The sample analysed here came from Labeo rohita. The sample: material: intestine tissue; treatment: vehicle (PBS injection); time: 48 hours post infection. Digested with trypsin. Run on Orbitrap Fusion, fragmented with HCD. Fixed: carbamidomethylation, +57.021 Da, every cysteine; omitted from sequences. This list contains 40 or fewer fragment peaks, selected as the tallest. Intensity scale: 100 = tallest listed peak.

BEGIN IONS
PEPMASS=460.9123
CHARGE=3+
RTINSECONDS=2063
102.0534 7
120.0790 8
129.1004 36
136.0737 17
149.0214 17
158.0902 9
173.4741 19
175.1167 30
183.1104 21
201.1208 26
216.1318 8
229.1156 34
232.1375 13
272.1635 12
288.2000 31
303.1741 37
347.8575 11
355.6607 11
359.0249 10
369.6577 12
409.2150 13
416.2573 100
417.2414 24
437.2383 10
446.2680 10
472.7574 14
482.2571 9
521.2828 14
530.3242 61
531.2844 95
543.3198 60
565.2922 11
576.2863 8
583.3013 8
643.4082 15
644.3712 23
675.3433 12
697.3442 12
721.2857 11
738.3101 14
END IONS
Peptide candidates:
#1 KNHDNEIIELR: near certain, 99%
PTMs: none; Calculated monoisotopic mass: 1379.7157 Da; Error: -0.5 ppm; Organism: Labeo rohita
Marked peaks: 175.1167 is y1; 288.2000 is y2; 417.2414 is y3; 530.3242 is y4; 643.4082 is y5; 738.3101 is b6; 369.6577 is b6^2; 158.0902 is y1-NH3; 721.2857 is b6-NH3; 102.0534 is immonium E